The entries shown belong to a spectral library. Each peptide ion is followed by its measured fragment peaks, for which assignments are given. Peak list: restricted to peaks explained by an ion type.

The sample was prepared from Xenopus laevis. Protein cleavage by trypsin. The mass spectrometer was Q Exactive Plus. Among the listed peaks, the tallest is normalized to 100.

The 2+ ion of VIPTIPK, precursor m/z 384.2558
70.066 25 imm. P
72.082 50 imm. V
84.081 6 imm. K-NH3
86.097 99 imm. L/I
129.102 13 y1-H2O
130.086 4 y1-NH3
147.113 6 y1
181.097 20 int. PT-H2O
185.165 100 a2
199.108 12 int. PT
213.160 17 b2
226.155 13 y2-H2O
244.166 72 y2
278.179 27 y5(2+)
357.250 5 y3
537.338 4 y5-H2O
555.350 38 y5
Match confidence: probable